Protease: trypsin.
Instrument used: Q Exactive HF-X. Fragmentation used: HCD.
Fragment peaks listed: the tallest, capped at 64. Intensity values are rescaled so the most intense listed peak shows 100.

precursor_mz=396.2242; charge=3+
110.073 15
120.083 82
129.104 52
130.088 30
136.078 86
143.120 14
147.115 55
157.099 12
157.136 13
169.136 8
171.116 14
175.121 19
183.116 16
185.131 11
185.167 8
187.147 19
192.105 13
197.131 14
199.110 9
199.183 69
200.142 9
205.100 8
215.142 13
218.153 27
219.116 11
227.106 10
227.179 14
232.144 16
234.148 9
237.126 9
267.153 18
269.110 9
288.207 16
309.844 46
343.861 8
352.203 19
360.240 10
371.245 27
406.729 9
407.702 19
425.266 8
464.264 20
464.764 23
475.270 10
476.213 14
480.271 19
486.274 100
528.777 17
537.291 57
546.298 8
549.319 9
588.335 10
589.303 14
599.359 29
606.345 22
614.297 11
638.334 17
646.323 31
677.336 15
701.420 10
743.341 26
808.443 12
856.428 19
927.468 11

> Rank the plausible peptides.
LNDRLDEIAK (confidence 99%)

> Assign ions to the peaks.
537.291 is y9²⁺, 147.115 is y1, 129.104 is y1-H2O, 130.088 is y1-NH3, 218.153 is y2, 480.271 is y8²⁺, 856.428 is b7, 528.777 is y9-NH3²⁺, 200.142 is a2

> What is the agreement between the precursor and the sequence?
Computed m/z 396.2191, giving +13.0 ppm error.

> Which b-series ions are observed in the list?
b7.

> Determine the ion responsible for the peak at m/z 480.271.
Assignment for m/z 480.271: y8²⁺, i.e. the last 8 residues (DRLDEIAK), charge 2+.